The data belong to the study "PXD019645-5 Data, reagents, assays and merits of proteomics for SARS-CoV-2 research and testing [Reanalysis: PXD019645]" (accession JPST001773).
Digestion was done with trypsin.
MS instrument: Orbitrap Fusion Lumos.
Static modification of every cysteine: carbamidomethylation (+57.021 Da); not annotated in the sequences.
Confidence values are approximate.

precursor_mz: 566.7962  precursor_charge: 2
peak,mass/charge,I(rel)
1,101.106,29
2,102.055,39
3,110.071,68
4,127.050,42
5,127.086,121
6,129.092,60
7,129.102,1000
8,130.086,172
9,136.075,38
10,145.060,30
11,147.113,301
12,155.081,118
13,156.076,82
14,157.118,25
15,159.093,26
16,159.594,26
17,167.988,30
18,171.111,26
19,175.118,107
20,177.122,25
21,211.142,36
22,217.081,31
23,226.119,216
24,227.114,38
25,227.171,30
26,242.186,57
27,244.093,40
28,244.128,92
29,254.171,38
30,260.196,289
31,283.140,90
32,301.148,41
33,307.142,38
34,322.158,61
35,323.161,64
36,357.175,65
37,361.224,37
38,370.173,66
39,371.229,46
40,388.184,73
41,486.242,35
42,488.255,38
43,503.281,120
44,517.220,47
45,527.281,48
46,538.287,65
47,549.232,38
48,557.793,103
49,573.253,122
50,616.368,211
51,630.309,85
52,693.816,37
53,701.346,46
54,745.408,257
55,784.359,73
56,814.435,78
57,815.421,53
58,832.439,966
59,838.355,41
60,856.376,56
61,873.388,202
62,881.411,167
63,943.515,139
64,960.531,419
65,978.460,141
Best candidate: GDKSELNEIK (confidence 0.99)
Modified residues: none; Formula: C47H81N13O19; Observed mass: 1131.578 Da; Residues whose order the peaks leave open: N7-E8
Peak annotations: Imm-K at 101.106, Imm-E at 102.055, y(1)-H2O at 129.102, y(1)-NH3 at 130.086, a(2) at 145.060, y(1) at 147.113, int. SE at 217.081, y(2)-H2O at 242.186, int. NE at 244.093, int. DK at 244.128, y(2) at 260.196, b(3)-H2O at 283.140, b(3) at 301.148, b(6)-NH3++ at 307.142, int. ELN at 357.175, b(4)-H2O at 370.173, y(3)-H2O at 371.229, b(4) at 388.184, y(4) at 503.281, b(5) at 517.220, y(9)++ at 538.287, p-H2O++ at 557.793, y(5) at 616.368, b(6) at 630.309, y(6) at 745.408, y(7)-H2O at 814.435, y(7)-NH3 at 815.421, y(7) at 832.439, b(8)-NH3 at 856.376, b(8) at 873.388, y(8)-NH3 at 943.515, y(8) at 960.531